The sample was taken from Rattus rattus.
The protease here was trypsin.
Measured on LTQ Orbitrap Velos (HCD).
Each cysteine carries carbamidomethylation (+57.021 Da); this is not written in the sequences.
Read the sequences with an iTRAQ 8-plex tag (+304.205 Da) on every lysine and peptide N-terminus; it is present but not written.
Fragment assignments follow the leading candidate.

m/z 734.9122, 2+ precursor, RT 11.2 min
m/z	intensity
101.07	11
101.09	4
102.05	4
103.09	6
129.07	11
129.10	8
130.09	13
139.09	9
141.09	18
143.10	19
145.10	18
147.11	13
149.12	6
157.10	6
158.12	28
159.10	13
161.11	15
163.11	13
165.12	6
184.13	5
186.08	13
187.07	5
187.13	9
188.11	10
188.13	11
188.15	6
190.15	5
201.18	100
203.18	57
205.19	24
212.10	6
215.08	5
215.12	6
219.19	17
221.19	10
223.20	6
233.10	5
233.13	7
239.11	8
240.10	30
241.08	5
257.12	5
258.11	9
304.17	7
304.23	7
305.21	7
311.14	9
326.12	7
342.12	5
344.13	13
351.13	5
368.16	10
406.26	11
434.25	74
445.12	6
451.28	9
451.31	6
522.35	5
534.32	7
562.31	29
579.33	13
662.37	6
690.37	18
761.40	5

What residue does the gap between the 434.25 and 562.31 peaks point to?
Gap: 128.06 | Match: glutamine (Q) | Residue mass: 128.06

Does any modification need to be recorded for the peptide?
No, nothing to report.

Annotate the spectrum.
{"451.31": "y1 +K", "522.35": "y2 +A", "434.25": "b1 +E", "562.31": "b2 +Q", "690.37": "b3 +Q", "761.40": "b4 +A", "406.26": "a1", "534.32": "a2", "662.37": "a3", "101.07": "Imm-Q", "102.05": "Imm-E", "305.21": "whole tag"}

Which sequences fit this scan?
EQQAADAK 0.99

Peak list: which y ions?
y1 and y2.

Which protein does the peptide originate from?
ADP-ribosylation factor GTPase-activating protein 2 (Arfgap2, Q3MID3, Rattus norvegicus), residues 255 to 262; number of other genes with the same peptide: 1.

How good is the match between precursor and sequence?
Against the calculated m/z of 734.9144, the error is -3.0 ppm.